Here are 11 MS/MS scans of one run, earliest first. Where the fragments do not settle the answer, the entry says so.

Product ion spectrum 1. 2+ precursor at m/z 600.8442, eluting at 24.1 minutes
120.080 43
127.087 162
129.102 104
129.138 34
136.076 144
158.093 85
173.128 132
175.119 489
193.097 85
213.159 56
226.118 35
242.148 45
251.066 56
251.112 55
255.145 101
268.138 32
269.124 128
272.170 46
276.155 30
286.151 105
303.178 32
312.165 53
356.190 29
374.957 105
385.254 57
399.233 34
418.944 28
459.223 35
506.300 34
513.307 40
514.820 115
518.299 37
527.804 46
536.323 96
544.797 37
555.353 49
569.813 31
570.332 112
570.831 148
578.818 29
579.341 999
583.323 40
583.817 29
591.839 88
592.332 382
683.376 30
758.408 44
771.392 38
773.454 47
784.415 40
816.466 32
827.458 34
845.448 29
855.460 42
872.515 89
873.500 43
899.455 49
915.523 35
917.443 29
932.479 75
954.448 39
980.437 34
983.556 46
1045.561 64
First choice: ERVNALTAK(carb)R
Chance of being right: 90%
Marked peaks: y1-NH3 = 158.093 | y1 = 175.119 | b2-H2O = 268.138 | b2-NH3 = 269.124 | b2 = 286.151 | y4 = 518.299 | y9-NH3++ = 527.804 | y9++ = 536.323 | parent-H2O++ = 591.839 | parent-NH3++ = 592.332 | b6 = 683.376 | b7 = 784.415 | y7 = 816.466 | b8 = 855.460 | y8 = 915.523

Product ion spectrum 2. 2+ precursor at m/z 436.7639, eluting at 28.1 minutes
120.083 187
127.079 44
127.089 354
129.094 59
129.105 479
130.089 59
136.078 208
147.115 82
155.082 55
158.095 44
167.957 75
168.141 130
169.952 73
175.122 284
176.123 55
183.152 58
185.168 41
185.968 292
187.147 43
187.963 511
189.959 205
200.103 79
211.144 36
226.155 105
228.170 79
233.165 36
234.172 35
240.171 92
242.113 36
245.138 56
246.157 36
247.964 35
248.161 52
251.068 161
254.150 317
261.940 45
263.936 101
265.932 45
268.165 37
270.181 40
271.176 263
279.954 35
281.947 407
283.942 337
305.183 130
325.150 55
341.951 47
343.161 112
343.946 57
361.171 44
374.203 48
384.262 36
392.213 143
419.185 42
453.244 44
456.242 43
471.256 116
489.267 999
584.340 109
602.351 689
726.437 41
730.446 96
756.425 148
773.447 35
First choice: VK(carb)LPSGTK
Chance of being right: 85%
Marked peaks: y1-NH3 = 130.089 | y1 = 147.115 | int(PSG) = 242.113 | y5++ = 245.138 | y2 = 248.161 | b2-NH3 = 254.150 | b2 = 271.176 | y3 = 305.183 | int(PSGT) = 343.161 | y4-H2O = 374.203 | b3 = 384.262 | y4 = 392.213 | y5-H2O = 471.256 | y5 = 489.267 | y6-H2O = 584.340 | y6 = 602.351 | y7-NH3 = 756.425 | y7 = 773.447

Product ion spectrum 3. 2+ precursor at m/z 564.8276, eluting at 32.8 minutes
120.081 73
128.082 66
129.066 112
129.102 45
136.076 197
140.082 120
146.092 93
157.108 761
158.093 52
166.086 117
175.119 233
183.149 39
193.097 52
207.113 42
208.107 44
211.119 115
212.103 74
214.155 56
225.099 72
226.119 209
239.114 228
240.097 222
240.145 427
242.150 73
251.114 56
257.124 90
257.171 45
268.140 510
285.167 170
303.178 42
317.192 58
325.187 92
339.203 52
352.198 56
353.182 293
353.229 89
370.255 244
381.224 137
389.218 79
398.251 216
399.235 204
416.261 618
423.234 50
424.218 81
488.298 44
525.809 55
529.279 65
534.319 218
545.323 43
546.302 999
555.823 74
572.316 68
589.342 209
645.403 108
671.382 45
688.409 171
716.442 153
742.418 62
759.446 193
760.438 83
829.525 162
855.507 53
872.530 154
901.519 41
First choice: QQLAVTK(carb)AAR
Chance of being right: 90%
Marked peaks: y1-H2O = 157.108 | y1-NH3 = 158.093 | y1 = 175.119 | b2-H2O = 239.114 | b2-NH3 = 240.097 | b2 = 257.124 | y3 = 317.192 | b3-H2O = 352.198 | b3-NH3 = 353.182 | b4-H2O = 423.234 | b4-NH3 = 424.218 | y4 = 488.298 | parent-H2O++ = 555.823 | y5-NH3 = 572.316 | y5 = 589.342 | y6-NH3 = 671.382 | y6 = 688.409 | y7-NH3 = 742.418 | y7 = 759.446 | y8-NH3 = 855.507 | y8 = 872.530

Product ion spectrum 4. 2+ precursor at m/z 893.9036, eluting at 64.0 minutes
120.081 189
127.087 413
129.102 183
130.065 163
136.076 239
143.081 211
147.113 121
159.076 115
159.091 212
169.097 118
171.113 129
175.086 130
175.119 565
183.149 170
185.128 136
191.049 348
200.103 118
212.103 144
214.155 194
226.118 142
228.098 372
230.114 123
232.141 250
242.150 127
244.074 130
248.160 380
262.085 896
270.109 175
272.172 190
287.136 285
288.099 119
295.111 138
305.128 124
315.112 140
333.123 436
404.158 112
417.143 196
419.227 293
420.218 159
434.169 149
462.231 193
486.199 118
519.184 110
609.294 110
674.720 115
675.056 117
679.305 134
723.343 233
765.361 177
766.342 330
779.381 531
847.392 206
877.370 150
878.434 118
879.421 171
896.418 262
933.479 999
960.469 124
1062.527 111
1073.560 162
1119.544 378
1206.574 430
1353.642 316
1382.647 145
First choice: DK(carb)M(ox)FSGEPINFTEGR
Chance of being right: 85%
Marked peaks: immonium F = 120.081 | y1 = 175.119 | y2 = 232.141 | b2-NH3 = 270.109 | b2 = 287.136 | b3-NH3 = 417.143 | b3 = 434.169 | y4 = 462.231 | y5 = 609.294 | y6 = 723.343 | y8 = 933.479 | y9 = 1062.527 | y10 = 1119.544 | y11 = 1206.574 | y12 = 1353.642

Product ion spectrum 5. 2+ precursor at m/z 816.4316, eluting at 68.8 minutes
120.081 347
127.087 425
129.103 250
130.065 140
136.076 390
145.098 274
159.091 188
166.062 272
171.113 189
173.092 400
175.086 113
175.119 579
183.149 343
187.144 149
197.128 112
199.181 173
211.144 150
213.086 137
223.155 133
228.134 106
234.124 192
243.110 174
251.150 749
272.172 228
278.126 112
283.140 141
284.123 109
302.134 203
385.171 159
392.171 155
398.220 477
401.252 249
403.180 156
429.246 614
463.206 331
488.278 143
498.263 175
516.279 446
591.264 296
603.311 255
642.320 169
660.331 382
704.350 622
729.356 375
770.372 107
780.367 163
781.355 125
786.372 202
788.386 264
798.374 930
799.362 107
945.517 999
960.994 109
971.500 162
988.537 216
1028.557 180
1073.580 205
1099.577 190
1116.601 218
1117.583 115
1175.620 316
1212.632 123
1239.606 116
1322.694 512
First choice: TAETLQK[+43.0058]ILQANCR
Chance of being right: 40%
Marked peaks: a2 = 145.098 | b2 = 173.092 | y1 = 175.119 | y2 = 278.126 | b3-H2O = 284.123 | b3 = 302.134 | b4-H2O = 385.171 | y3 = 392.171 | b4 = 403.180 | y4 = 463.206 | b5-H2O = 498.263 | y5 = 591.264 | y6 = 704.350 | y8-NH3 = 971.500 | y8 = 988.537 | y9-NH3 = 1099.577 | y9 = 1116.601 | y10-NH3 = 1212.632

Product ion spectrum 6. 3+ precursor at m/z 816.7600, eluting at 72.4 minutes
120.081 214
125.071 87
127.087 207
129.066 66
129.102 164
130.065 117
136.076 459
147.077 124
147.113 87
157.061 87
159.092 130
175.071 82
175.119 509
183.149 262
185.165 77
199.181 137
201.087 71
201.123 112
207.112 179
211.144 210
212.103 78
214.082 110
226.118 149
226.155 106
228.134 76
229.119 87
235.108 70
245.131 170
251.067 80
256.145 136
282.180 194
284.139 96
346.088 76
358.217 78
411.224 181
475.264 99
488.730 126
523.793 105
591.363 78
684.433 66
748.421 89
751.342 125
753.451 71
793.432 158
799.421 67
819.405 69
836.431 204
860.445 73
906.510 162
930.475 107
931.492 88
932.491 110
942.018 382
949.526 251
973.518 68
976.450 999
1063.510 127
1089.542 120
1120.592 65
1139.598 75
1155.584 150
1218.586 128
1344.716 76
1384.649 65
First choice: GHVK[+43.0058]GSINLPLAELPQSCSALDR
Chance of being right: 30%
Marked peaks: y1 = 175.119 | y4-NH3++ = 229.119 | int(PLA) = 282.180 | int(PLAE) = 411.224 | b9++ = 475.264 | y9++ = 488.730 | b10++ = 523.793 | y7 = 751.342 | b8-NH3 = 819.405 | b8 = 836.431 | b9-NH3 = 932.491 | b9 = 949.526 | y9 = 976.450 | y10 = 1089.542 | y11 = 1218.586

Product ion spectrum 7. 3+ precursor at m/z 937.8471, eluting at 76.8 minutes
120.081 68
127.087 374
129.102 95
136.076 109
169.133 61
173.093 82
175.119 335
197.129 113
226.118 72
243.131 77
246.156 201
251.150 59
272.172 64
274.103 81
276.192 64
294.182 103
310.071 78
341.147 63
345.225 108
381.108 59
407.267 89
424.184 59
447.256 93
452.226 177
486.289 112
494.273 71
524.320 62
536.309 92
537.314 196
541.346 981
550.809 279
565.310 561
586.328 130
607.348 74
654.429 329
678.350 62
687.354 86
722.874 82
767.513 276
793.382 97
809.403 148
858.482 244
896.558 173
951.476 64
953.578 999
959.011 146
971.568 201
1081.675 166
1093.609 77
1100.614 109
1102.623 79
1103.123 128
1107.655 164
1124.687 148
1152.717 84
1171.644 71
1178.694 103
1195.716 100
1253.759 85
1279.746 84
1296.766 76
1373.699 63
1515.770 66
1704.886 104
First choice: AAATHLPPVIEASDAATAK(carb)GELLPVVAR
Chance of being right: 90%
Marked peaks: int(PV-CO) = 169.133 | int(AT) = 173.093 | y1 = 175.119 | int(PV) = 197.129 | y2 = 246.156 | int(HL) = 251.150 | int(ASD) = 274.103 | int(PPV) = 294.182 | y3 = 345.225 | int(LPPV) = 407.267 | b5 = 452.226 | b10++ = 486.289 | y5-NH3 = 524.320 | int(PPVIE) = 536.309 | a6 = 537.314 | y5 = 541.346 | b11++ = 550.809 | b6 = 565.310 | b12++ = 586.328 | int(PPVIEA) = 607.348 | y6 = 654.429 | b14-H2O++ = 678.350 | b14++ = 687.354 | b15++ = 722.874 | y7 = 767.513 | b9 = 858.482 | y8 = 896.558 | y9 = 953.578 | b10 = 971.568 | b11 = 1100.614 | y10-NH3 = 1107.655 | y10 = 1124.687 | b12 = 1171.644 | y11-NH3 = 1178.694 | y11 = 1195.716 | y12-NH3 = 1279.746 | y12 = 1296.766 | b14 = 1373.699 | b16 = 1515.770

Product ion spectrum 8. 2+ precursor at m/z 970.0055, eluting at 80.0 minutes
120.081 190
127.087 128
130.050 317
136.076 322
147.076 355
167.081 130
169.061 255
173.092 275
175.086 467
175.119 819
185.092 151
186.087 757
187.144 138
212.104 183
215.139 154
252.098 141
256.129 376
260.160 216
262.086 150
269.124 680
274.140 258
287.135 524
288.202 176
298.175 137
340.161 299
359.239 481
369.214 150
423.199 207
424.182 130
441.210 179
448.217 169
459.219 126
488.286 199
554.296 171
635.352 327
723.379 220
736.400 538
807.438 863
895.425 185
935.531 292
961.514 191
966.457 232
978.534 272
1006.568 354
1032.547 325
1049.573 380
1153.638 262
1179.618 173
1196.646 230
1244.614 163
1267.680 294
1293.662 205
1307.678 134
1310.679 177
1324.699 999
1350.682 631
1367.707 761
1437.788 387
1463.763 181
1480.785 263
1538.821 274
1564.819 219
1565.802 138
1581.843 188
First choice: GQTATLGNFAK(carb)ATFEAIR
Chance of being right: 90%
Marked peaks: immonium F = 120.081 | b2-NH3 = 169.061 | int(TA) = 173.092 | y1 = 175.119 | b2 = 186.087 | int(TL-CO) = 187.144 | int(TL) = 215.139 | int(TAT-H2O) = 256.129 | b3-H2O = 269.124 | int(TAT) = 274.140 | b3 = 287.135 | y2 = 288.202 | b4-H2O = 340.161 | y3 = 359.239 | b5-H2O = 441.210 | b5 = 459.219 | y4 = 488.286 | b6-H2O = 554.296 | y5 = 635.352 | y6 = 736.400 | y7 = 807.438 | y8-NH3 = 961.514 | y8 = 978.534 | y9-NH3 = 1032.547 | y9 = 1049.573 | y10-NH3 = 1179.618 | y10 = 1196.646 | y11-NH3 = 1293.662 | y11 = 1310.679 | y12-NH3 = 1350.682 | y12 = 1367.707 | y13-NH3 = 1463.763 | y13 = 1480.785 | y14-NH3 = 1564.819 | y14 = 1581.843

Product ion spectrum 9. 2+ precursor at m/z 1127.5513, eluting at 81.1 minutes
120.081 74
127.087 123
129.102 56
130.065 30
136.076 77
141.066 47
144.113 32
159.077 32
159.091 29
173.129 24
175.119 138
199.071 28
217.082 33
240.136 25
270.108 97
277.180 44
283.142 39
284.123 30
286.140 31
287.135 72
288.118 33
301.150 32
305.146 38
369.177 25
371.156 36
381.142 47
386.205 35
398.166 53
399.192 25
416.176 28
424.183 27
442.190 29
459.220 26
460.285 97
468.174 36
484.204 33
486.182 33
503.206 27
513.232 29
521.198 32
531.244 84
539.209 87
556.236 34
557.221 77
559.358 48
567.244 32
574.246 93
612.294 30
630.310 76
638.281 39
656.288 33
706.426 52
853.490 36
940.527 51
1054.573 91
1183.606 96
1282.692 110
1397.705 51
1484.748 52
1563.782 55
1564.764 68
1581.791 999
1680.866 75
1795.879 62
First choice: no peptide assigned

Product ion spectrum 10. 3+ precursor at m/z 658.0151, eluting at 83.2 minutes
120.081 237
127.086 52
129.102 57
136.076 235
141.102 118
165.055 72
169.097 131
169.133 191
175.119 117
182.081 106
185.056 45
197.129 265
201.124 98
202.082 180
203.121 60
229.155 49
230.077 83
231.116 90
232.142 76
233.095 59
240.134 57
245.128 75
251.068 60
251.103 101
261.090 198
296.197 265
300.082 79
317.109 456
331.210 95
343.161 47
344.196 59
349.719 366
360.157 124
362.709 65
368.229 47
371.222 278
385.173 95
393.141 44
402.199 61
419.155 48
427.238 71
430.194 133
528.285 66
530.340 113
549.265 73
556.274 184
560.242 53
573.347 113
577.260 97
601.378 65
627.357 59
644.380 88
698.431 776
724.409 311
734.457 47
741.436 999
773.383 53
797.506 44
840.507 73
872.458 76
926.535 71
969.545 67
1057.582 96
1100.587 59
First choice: SNDLFPVVMEVPAAK(carb)VGR
Chance of being right: 90%
Marked peaks: immonium F = 120.081 | int(PA-CO) = 141.102 | int(PA) = 169.097 | int(PV-CO) = 169.133 | y1 = 175.119 | b2-NH3 = 185.056 | int(PV) = 197.129 | b2 = 202.082 | int(VM-CO) = 203.121 | int(ND) = 230.077 | int(VM) = 231.116 | y2 = 232.142 | int(ME-CO) = 233.095 | int(PAA) = 240.134 | int(FP) = 245.128 | int(ME) = 261.090 | int(PVV) = 296.197 | b3-NH3 = 300.082 | b3 = 317.109 | y3 = 331.210 | int(NDL) = 343.161 | int(FPV) = 344.196 | int(VME) = 360.157 | y7-NH3++ = 362.709 | y7++ = 371.222 | a4 = 402.199 | int(PVVM) = 427.238 | b4 = 430.194 | a5 = 549.265 | b5-NH3 = 560.242 | y5 = 573.347 | b5 = 577.260 | y6-NH3 = 627.357 | y6 = 644.380 | y7-NH3 = 724.409 | y7 = 741.436 | b7 = 773.383 | y8 = 840.507 | b8 = 872.458 | y9 = 969.545 | y10 = 1100.587

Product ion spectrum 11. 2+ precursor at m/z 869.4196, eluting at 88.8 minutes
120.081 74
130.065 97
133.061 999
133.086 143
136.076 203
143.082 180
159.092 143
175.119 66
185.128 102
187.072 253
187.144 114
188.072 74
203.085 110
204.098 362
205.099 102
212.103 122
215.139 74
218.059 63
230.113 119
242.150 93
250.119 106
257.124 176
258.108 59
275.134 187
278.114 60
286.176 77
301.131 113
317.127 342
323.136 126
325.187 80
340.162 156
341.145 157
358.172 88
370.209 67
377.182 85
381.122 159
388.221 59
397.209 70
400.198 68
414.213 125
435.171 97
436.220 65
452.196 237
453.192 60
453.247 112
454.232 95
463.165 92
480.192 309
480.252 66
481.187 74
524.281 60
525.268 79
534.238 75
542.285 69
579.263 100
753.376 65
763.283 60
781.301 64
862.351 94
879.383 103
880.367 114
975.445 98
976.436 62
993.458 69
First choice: VCNYVN[+0.9840]WIQQTIAAN
Chance of being right: 75%
Other possibilities: VCNYVNWIQ[+0.9840]QTIAAN - 5%
Same sequence; the site is what is uncertain.
Marked peaks for the leading candidate: y1 = 133.061 | immonium Y = 136.076 | int(AA) = 143.082 | immonium W = 159.092 | int(IA) = 185.128 | y2-NH3 = 187.072 | int(TI-CO) = 187.144 | b2 = 203.085 | y2 = 204.098 | int(QT-H2O) = 212.103 | int(TI) = 215.139 | int(CN) = 218.059 | int(QT) = 230.113 | int(IQ) = 242.150 | int(NY-CO) = 250.119 | y3-H2O = 257.124 | y3-NH3 = 258.108 | y3 = 275.134 | int(NY) = 278.114 | int(TIA) = 286.176 | b3 = 317.127 | int(QQT-H2O) = 340.162 | int(QQT) = 358.172 | y4-H2O = 370.209 | int(NYV) = 377.182 | int(CNY) = 381.122 | y4 = 388.221 | a4 = 452.196 | b4-NH3 = 463.165 | b4 = 480.192 | b5 = 579.263 | b7-H2O = 862.351 | b7 = 880.367 | b8-H2O = 975.445 | b8-NH3 = 976.436 | b8 = 993.458

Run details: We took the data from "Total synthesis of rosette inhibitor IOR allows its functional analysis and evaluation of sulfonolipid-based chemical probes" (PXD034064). The digestion used trypsin.